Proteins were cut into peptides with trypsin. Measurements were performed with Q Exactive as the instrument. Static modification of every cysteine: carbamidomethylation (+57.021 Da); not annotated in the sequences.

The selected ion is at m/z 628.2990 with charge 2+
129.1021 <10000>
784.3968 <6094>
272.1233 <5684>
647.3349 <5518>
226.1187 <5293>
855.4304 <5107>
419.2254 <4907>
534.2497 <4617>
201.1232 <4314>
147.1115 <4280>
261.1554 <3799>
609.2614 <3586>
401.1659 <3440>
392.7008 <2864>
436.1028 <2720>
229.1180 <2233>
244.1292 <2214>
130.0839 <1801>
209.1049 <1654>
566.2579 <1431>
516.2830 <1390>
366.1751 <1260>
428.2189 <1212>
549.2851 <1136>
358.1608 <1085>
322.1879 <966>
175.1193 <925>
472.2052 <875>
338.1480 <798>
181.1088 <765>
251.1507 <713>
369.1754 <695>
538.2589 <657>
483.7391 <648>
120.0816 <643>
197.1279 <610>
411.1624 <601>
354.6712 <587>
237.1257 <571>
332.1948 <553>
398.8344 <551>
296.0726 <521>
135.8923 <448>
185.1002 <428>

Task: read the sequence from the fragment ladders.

Taking the precursor at m/z 628.2990 with its charge of 2+, we get a neutral mass of 1254.583 Da.

y series read C-terminus first; origin at water plus a proton (19.018):
y1 147.1115: +128.0937 = K
y2 261.1554: +114.0439 = N
y3 332.1948: +71.0394 = A
y4 419.2254: +87.0306 = S
y5 534.2497: +115.0243 = D
y6 647.3349: +113.0852 = L/I
y7 784.3968: +137.0619 = H
y8 855.4304: +71.0336 = A
How far from the last y ion to MH+? 400.16 = a gap of unknown composition

From the N-terminus, the b series, with one proton (1.007) as its origin:
b2 272.1233: +271.1160 = perhaps D + R (order unknown)
b3 401.1659: +129.0426 = E
b4 472.2052: +71.0393 = A
b5 609.2614: +137.0562 = H

Putting the steps together: (271.1160 Da)EAHLDSANK. This is not a full sequence. L is written for L/I.

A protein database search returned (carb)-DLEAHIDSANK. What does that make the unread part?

Gap 271.1160 -> (carb)-DL (271.117)
Its calculated mass is 1254.584 Da, and the precursor gives 1254.583.

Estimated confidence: probable
Assignments:
129.1021  y1-H2O
130.0839  y1-NH3
147.1115  y1
181.1088  int(AH-CO)
201.1232  int(ID-CO)
209.1049  int(AH)
229.1180  int(ID)
244.1292  a2
251.1507  int(HI)
261.1554  y2
272.1233  b2
322.1879  int(AHI)
332.1948  y3
338.1480  int(EAH)
366.1751  int(HID)
392.7008  y7^2
401.1659  b3
419.2254  y4
428.2189  y8^2
472.2052  b4
483.7391  y9-H2O^2
534.2497  y5
549.2851  y10^2
609.2614  b5
647.3349  y6
784.3968  y7
855.4304  y8